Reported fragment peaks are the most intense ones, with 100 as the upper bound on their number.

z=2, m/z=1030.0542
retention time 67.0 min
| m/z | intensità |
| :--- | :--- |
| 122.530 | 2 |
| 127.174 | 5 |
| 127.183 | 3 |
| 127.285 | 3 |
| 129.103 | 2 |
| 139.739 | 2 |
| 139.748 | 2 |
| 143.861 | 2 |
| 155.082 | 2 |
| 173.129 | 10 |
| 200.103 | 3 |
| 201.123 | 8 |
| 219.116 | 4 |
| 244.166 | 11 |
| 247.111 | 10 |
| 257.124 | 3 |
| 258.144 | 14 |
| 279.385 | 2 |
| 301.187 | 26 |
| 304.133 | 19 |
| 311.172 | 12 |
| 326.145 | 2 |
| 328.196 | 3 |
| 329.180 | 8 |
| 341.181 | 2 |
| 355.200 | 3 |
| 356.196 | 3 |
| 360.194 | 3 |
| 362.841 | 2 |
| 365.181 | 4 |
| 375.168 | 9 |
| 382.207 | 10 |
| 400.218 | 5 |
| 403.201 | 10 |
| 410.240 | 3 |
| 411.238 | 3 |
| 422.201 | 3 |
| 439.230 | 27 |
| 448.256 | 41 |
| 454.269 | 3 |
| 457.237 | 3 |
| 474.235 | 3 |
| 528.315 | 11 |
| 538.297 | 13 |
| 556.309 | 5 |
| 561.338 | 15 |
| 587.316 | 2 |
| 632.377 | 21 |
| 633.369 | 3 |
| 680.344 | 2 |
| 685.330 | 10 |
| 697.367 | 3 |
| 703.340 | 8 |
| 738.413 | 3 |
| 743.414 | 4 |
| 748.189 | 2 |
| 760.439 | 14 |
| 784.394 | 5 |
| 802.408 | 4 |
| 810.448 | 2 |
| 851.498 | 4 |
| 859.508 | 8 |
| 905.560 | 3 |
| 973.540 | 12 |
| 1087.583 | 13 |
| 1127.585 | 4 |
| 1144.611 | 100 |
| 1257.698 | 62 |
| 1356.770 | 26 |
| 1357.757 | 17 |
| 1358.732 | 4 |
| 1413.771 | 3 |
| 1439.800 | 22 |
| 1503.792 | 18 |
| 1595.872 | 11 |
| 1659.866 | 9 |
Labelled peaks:
  244.166 y2 +PK
  301.187 y3 +G
  448.256 y4 +F
  561.338 y5 +I
  632.377 y6 +A
  760.439 y7 +Q
  859.508 y8 +V
  973.540 y9 +N
  1087.583 y10 +N
  1144.611 y11 +G
  1257.698 y12 +I
  1356.770 y13 +V
  1503.792 y14 +M(+15.99)
  1659.866 y16 +GV
  201.123 b2 +SL
  258.144 b3 +G
  329.180 b4 +A
  400.218 b5 +A
  457.237 b6 +G
  556.309 b7 +V
  703.340 b8 +M(+15.99)
  802.408 b9 +V
  129.103 y1-H2O
  743.414 y7-NH3
  1127.585 y11-NH3
  1439.800 y14-CH4SO
  311.172 b4-H2O
  382.207 b5-H2O
  439.230 b6-H2O
  538.297 b7-H2O
  685.330 b8-H2O
  738.413 b9-CH4SO
  784.394 b9-H2O
  851.498 b10-CH4SO
  173.129 a2
  528.315 a7
  155.082 int GP
  200.103 int QA
  219.116 int VM(+15.99)-CO
  247.111 int VM(+15.99)
  257.124 int GAAG
  304.133 int GVM(+15.99)
  360.194 int M(+15.99)VI
  375.168 int AGVM(+15.99)
  403.201 int GVM(+15.99)V
Best hit: SLGAAGVM(+15.99)VIGNNVQAIFGPK
Assignment confidence: 0.99
Runners-up: -
Modifications: oxidation on M8 | Chemical formula: C91H151N25O27S | Mass error: +0.3 ppm | Matched intensity: 85% | Bond coverage: 18 of 20 | Organism: Clostridioides difficile

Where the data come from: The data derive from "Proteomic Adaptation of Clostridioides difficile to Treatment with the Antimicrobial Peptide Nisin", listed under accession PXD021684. This one is from Clostridioides difficile 630. Experimental condition: strain: 630Δerm; genotype: wild type; material: cells; medium: brain heart infusion; treatment: none (control, before nisin); time: 0 min; extract: membrane fraction; method: Q Exactive, top10 DDA. The proteins had been digested by trypsin. Acquired with HCD fragmentation.